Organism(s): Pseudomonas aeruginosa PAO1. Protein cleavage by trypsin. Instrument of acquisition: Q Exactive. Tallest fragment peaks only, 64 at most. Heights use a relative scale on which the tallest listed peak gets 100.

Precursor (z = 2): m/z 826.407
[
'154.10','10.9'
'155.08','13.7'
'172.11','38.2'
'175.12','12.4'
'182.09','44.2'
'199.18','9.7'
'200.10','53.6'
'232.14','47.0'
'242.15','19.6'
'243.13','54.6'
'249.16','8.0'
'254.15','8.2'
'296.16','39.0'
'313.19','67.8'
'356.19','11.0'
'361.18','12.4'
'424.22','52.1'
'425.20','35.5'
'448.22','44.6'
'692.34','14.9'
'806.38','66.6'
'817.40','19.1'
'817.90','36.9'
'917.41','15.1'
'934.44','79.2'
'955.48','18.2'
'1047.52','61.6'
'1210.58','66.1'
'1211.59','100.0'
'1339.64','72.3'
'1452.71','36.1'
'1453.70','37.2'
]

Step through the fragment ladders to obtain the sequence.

Neutral precursor mass: 1650.799 Da, from m/z 826.407 at charge 2+.

The y ions, taken from the C-terminus, build up from water plus a proton (19.018):
y1 175.12: +156.10 = R
y2 232.14: +57.02 = G
y3 361.18: +129.04 = E
y4 448.22: +87.04 = S
y6 692.34: +244.12 = perhaps F + P, or L/I + M (order unknown)
y7 806.38: +114.04 = N
y8 934.44: +128.06 = Q
y9 1047.52: +113.08 = L/I
y10 1210.58: +163.06 = Y
y11 1339.64: +129.06 = E
y12 1452.71: +113.07 = L/I
Difference between MH+ and the last y ion: 199.10 = perhaps A + Q (order unknown)

Beginning at a proton (1.007), read the b ions from the N-terminus:
b2 200.10: +199.09 = perhaps A + Q (order unknown)
b3 313.19: +113.09 = L/I

Partial sequence: (199.09 Da)LEYLQN(244.12 Da)SEGR. Mass does not tell L from I, so L stands for either.

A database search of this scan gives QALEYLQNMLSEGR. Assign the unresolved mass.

199.09: QA, 199.096 by calculation
244.12: ML, 244.125 by calculation
Its calculated mass is 1650.804 Da, and the precursor gives 1650.799.

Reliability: secure, 98%
Peak labels:
175.12 → y1
232.14 → y2
361.18 → y3
448.22 → y4
692.34 → y6
806.38 → y7
934.44 → y8
1047.52 → y9
1210.58 → y10
1339.64 → y11
1452.71 → y12
200.10 → b2
313.19 → b3
917.41 → y8-NH3
182.09 → b2-H2O
296.16 → b3-NH3
424.22 → b4-H2O
425.20 → b4-NH3
172.11 → a2
817.40 → precursor-H2O^2
817.90 → precursor-NH3^2
242.15 → internal-LQ
243.13 → internal-LE
356.19 → internal-LQN
1453.70 → y12 M+1